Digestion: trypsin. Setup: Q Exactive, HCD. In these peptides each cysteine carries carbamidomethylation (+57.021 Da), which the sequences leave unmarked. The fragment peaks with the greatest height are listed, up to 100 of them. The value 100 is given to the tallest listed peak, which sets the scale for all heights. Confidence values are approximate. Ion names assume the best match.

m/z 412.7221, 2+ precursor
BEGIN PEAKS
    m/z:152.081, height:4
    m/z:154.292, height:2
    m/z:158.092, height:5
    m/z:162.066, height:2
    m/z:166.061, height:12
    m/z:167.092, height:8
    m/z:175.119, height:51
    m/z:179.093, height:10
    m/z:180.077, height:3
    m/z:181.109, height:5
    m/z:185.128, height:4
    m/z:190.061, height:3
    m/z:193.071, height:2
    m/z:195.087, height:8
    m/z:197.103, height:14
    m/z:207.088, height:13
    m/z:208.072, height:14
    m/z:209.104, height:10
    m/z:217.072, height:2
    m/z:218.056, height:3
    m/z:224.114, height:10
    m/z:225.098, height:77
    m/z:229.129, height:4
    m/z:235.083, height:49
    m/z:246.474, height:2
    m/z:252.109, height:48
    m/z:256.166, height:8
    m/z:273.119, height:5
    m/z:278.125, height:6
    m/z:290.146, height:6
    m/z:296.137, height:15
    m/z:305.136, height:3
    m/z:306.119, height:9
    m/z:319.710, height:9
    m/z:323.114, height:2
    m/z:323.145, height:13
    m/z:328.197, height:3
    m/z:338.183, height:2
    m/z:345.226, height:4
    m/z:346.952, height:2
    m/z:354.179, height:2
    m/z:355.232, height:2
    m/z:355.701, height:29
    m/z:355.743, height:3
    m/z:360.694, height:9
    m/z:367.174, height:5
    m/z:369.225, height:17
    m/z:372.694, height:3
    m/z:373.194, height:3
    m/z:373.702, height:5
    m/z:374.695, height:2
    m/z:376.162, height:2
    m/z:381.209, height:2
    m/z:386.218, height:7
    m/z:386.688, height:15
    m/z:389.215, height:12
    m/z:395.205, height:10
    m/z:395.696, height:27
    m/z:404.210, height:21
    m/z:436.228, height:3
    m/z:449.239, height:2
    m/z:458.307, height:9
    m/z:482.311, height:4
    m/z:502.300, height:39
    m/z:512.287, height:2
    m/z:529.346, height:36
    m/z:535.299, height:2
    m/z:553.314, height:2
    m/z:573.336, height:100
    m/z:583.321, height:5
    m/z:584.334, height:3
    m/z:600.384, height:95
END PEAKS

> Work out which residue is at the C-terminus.
Arginine (R)

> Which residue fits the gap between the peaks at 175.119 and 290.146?
The gap is 115.027, which matches aspartate (D), residue mass 115.027.

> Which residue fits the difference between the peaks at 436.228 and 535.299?
It works out to 99.071, which fits valine (V) (residue mass 99.068).

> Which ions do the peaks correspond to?
573.336 y5
175.119 y1
235.083 b2-NH3
252.109 b2
502.300 y4
355.701 y6^2+
404.210 prec-NH3^2+
323.145 b3
389.215 y3
224.114 a2
209.104 int. HA
306.119 b3-NH3
290.146 y2
273.119 y2-NH3
158.092 y1-NH3
181.109 int. HA-CO
185.128 int. AL
305.136 b3-H2O
436.228 b4
535.299 b5

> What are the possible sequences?
1. NHALVDR	confident

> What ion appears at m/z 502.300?
The ion y4 gives the peak at m/z 502.300; it corresponds to the last 4 residues (LVDR), charge 1+.

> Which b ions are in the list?
b2, b3, b4 and b5.